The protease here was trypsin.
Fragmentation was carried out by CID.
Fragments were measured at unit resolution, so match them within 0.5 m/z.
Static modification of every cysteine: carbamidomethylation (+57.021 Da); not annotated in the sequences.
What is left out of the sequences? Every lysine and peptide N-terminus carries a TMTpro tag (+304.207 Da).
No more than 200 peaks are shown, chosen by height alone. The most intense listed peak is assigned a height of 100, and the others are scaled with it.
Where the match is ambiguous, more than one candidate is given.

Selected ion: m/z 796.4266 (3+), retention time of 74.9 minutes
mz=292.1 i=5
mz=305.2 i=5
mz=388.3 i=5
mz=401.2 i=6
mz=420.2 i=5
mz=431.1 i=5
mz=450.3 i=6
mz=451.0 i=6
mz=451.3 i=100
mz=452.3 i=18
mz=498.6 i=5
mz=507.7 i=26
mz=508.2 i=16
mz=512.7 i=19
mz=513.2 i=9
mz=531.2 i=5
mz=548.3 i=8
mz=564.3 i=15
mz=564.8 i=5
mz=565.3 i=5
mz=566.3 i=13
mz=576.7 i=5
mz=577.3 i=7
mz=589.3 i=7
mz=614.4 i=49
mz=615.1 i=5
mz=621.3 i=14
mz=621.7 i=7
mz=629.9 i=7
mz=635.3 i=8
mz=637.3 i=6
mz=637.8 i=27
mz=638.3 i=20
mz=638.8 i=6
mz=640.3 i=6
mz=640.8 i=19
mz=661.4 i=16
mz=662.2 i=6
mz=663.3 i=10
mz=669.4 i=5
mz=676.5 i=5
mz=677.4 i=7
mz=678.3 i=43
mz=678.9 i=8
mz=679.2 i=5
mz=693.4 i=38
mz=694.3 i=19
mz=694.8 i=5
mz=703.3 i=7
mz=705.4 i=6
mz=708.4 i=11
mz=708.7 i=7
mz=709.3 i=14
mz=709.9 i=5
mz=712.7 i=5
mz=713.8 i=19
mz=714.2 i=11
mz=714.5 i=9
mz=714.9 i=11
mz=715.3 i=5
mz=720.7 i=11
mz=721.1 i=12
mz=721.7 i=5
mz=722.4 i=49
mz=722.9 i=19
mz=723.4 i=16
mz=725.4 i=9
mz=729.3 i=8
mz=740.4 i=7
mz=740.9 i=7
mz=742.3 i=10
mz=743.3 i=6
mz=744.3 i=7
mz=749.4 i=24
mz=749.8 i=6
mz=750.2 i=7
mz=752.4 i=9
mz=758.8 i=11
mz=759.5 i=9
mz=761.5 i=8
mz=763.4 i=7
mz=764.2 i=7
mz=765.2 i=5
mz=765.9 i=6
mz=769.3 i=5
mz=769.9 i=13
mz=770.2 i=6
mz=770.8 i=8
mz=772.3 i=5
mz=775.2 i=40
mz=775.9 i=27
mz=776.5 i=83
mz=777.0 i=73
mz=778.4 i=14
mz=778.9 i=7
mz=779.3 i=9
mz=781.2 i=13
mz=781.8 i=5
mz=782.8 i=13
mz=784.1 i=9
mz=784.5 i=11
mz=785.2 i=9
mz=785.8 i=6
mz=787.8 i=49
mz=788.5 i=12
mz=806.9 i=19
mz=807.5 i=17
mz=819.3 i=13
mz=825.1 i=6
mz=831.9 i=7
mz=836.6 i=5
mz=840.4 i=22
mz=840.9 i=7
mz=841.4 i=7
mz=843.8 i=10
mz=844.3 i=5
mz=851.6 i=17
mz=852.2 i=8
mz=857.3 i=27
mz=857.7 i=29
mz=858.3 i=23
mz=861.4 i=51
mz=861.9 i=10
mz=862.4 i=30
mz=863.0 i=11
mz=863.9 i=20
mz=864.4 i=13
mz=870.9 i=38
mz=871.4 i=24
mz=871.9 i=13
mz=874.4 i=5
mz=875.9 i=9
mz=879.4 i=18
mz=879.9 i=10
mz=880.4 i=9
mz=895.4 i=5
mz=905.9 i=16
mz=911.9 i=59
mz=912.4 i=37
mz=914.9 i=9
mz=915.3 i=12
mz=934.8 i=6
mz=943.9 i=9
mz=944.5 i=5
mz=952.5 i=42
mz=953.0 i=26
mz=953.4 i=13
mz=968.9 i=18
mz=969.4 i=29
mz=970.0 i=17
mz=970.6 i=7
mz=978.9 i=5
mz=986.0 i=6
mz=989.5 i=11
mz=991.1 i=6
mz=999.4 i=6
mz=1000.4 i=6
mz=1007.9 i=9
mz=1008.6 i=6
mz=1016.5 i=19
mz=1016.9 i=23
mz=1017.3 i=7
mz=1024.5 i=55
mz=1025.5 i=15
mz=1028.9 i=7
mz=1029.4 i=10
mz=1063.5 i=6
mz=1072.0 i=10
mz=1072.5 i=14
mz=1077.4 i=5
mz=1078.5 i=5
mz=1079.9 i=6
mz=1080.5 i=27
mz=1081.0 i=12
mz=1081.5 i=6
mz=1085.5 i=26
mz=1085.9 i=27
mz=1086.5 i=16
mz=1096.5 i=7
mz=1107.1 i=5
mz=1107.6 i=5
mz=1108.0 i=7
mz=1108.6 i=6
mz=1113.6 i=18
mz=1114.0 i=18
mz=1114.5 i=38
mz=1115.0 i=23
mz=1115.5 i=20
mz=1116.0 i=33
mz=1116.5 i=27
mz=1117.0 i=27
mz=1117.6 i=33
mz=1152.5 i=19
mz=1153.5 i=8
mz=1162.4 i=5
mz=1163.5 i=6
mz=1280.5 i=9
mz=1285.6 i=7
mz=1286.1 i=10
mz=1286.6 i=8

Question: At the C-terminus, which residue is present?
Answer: Lysine, K.

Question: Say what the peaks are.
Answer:
- 451.3: y(1)+ +K
- 566.3: y(2)+ +D
- 708.7: y(4)+ +AA
- 864.4: y(12)++
- 911.9: b(13)++
- 969.4: b(14)++ +D
- 452.3: y(1)+ isotope

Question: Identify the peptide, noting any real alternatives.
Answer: LQDNVREDLYEAADK
P(correct): 99%